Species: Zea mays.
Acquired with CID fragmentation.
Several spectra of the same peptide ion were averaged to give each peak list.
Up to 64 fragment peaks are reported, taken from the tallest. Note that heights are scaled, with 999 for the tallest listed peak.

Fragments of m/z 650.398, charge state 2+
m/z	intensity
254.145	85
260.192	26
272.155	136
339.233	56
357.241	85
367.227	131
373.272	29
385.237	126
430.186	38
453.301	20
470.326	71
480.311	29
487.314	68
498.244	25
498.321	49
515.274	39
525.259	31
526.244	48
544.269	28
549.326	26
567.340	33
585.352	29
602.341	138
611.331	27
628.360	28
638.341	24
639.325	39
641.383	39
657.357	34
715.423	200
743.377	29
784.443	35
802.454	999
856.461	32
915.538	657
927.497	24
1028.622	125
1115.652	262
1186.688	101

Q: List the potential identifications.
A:
1. LASLISLDNILK	99%

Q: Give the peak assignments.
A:
254.145  b3-H2O
260.192  y2
272.155  b3
357.241  a4
367.227  b4-H2O
373.272  y3
385.237  b4
430.186  int SLDN
470.326  a5
480.311  b5-H2O
487.314  y4
498.321  b5
549.326  y10-H2O 2+
567.340  b6-H2O
585.352  b6
602.341  y5
641.383  prec-H2O 2+
715.423  y6
784.443  y7-H2O
802.454  y7
915.538  y8
927.497  b9
1028.622  y9
1115.652  y10
1186.688  y11

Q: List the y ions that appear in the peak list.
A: y2, y3, y4, y5, y6, y7, y8, y9, y10 and y11.

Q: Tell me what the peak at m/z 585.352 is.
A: Ion b6 is the peak at m/z 585.352: the first 6 residues (LASLIS), charge 1+.